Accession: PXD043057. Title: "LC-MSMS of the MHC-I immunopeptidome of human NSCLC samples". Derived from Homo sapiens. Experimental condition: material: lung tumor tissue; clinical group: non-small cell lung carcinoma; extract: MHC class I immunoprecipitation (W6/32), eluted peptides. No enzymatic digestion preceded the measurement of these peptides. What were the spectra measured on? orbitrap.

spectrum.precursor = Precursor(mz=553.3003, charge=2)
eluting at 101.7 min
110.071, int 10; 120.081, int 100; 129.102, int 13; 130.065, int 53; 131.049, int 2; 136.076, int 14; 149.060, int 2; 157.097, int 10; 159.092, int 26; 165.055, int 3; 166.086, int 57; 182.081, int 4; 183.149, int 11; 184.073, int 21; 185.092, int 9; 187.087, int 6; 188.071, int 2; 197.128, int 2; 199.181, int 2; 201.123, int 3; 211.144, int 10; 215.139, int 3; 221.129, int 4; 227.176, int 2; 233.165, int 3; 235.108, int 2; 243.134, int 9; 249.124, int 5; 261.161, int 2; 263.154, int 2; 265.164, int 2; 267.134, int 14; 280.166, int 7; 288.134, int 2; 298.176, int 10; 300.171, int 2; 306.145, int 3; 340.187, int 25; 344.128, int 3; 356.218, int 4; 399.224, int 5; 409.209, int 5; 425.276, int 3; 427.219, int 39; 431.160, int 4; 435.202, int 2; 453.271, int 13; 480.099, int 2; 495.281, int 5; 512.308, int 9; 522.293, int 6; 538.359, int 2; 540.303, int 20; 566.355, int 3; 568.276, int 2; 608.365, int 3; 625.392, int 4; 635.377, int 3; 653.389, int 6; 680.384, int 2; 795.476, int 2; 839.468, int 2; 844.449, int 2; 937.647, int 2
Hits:
  SPLEILWTF (confidence 0.99)
Chemical formula: C55H80N10O14; Theoretical neutral mass: 1104.5855 Da; Error: +0.5 ppm; Cleavages seen: 7 of 8; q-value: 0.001; From protein: ER lumen protein-retaining receptor 2 (KDELR2, P33947); Residues: 114-122
Identified fragments: 166.086 = y1; 267.134 = y2; 185.092 = b2; 298.176 = b3; 427.219 = b4; 540.303 = b5; 653.389 = b6; 839.468 = b7; 249.124 = y2-H2O; 435.202 = y3-H2O; 280.166 = b3-H2O; 409.209 = b4-H2O; 522.293 = b5-H2O; 635.377 = b6-H2O; 157.097 = a2; 399.224 = a4; 512.308 = a5; 625.392 = a6; 183.149 = PL-CO internal; 199.181 = IL-CO internal; 211.144 = PL internal; 215.139 = LE-CO internal; 227.176 = IL internal; 243.134 = LE internal; 288.134 = WT internal; 300.171 = LW internal; 340.187 = PLE internal; 356.218 = LEI internal; 453.271 = PLEI internal; 566.355 = PLEIL internal; 120.081 = imm(F); 159.092 = imm(W)